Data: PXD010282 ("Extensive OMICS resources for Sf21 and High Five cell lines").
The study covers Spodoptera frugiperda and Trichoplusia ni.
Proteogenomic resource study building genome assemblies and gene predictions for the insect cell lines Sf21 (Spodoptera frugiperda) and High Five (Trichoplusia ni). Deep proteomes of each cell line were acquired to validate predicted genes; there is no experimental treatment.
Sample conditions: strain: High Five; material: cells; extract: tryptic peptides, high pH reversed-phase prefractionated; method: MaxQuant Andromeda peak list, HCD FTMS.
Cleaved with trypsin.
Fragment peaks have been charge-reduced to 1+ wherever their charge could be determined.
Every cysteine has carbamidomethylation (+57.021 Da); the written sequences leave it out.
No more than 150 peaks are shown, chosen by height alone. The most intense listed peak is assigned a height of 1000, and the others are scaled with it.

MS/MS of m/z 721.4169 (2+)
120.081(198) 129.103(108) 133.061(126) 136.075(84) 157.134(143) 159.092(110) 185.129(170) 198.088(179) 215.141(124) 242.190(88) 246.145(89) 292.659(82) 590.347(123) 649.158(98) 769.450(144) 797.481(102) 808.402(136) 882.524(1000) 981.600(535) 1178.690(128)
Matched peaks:
y1	133.061
a2	157.134
b2	185.129
int. TL	215.141
y2	246.145
b7	769.450
b8	882.524
b9	981.600
b11-H2O	1178.690
Candidate peptides:
1. AILKIDDIVNTLN: 0.99
Molecular formula: C64H112N16O21; Calculated mass: 1440.8188 Da; Error: +0.3 ppm; Explained intensity: 65%; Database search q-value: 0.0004; Measured neutral mass: 1440.819 Da; Order taken from the database: A1-I2, L3-D7, N10-T11